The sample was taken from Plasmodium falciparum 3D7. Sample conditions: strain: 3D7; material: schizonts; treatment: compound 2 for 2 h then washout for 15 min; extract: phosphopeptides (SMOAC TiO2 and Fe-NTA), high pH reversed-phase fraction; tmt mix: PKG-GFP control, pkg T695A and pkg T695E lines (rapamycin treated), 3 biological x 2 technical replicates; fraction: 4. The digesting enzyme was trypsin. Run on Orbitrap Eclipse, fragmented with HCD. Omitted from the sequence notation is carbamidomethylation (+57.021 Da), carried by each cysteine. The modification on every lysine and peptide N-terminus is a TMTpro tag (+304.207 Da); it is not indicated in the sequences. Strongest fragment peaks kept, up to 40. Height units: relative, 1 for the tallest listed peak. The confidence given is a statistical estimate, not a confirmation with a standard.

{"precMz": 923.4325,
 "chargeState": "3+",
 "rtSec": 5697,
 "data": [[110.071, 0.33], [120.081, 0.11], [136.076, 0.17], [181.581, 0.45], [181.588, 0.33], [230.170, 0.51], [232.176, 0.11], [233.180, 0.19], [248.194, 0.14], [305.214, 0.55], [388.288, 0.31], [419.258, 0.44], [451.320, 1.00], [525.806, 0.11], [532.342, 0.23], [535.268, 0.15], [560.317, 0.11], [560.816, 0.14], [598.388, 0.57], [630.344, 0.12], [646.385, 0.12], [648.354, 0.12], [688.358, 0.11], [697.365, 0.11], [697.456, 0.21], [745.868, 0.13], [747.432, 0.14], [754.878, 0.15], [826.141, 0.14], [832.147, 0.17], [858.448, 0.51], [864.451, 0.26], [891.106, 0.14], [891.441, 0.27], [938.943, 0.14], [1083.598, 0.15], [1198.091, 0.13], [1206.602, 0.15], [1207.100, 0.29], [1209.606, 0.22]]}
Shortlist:
#1 NINTFRS[Phospho]GT[Phospho]DDEEQVFK 0.99
Calculated monoisotopic mass: 2767.2753 Da
Precursor error: +0.2 ppm
Share of listed intensity explained: 40%
Backbone bonds with an ion: 9 of 16
Source protein: K Homology domain-containing protein (PF3D7_1359600, A0A5K1K8U0)
Neutral mass: 2767.276 Da
Order not fixed by the main ion series: F5-R6, S7-D11, E12-Q14
Peak annotations: imm. F 120.081; intact tag 305.214; b1 419.258; y1 451.320; b6^2 525.806; b2 532.342; b7-H3PO4^2 560.317; b7-H3PO4^2+i 560.816; y2 598.388; b3 646.385; y3 697.456; b4 747.432; y6 1083.598